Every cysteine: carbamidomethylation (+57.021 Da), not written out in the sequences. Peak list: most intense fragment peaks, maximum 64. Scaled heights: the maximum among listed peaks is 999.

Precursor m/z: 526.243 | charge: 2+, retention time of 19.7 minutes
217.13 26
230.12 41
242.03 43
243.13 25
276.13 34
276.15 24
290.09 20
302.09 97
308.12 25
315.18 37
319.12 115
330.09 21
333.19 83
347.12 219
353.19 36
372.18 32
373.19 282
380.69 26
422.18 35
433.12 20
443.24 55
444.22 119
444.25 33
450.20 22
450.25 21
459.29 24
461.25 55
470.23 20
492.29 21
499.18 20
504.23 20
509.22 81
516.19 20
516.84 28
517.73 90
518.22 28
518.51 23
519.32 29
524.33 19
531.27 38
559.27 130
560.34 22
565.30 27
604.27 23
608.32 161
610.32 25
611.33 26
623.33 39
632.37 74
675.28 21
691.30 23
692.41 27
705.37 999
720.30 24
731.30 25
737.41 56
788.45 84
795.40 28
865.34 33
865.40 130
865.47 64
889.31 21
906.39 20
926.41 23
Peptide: WCPFQWK
Assignment confidence: 0.99
Molecular formula: C52H66N12O10S | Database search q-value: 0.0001 | Species: Saccharomyces cerevisiae | Measured neutral mass: 1050.471 Da | Order taken from the database: W6-K7
Explained peaks:
217.13 26 ?
230.12 41 ?
242.03 43 ?
243.13 25 ?
276.13 34 ?
276.15 24 ?
290.09 20 ?
302.09 97 ?
308.12 25 ?
315.18 37 ?
319.12 115 a2
330.09 21 ?
333.19 83 y2
347.12 219 b2
353.19 36 y5 2+
372.18 32 ?
373.19 282 internal PFQ
380.69 26 ?
422.18 35 ?
433.12 20 ?
443.24 55 y3-H2O
444.22 119 y3-NH3
444.25 33 ?
450.20 22 ?
450.25 21 ?
459.29 24 ?
461.25 55 y3
470.23 20 ?
492.29 21 ?
499.18 20 ?
504.23 20 ?
509.22 81 ?
516.19 20 ?
516.84 28 ?
517.73 90 parent-NH3 2+
518.22 28 ?
518.51 23 ?
519.32 29 ?
524.33 19 ?
531.27 38 ?
559.27 130 internal PFQW
560.34 22 ?
565.30 27 ?
604.27 23 ?
608.32 161 y4
610.32 25 ?
611.33 26 ?
623.33 39 ?
632.37 74 ?
675.28 21 ?
691.30 23 ?
692.41 27 ?
705.37 999 y5
720.30 24 ?
731.30 25 ?
737.41 56 ?
788.45 84 ?
795.40 28 ?
865.34 33 ?
865.40 130 y6
865.47 64 ?
889.31 21 ?
906.39 20 ?
926.41 23 ?

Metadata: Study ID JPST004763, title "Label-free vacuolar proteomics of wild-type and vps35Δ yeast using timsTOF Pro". The sample material stems from Saccharomyces cerevisiae. Vacuoles were isolated from wild-type and vps35 deletion Saccharomyces cerevisiae grown to stationary phase and analysed by label-free proteomics. The aim was to identify retromer cargoes that accumulate in vacuoles when the retromer subunit Vps35 is missing. Isolated vacuoles digested with the iST kit; label-free DDA-PASEF on a timsTOF Pro; searched against UniProt yeast with PEAKS Studio X at 1% FDR. Conditions of this sample: strain: BY4741; material: isolated vacuoles; genotype: vps35 deletion; time: stationary phase. Digestion of the proteins employed trypsin. The peptides were measured on timsTOF Pro.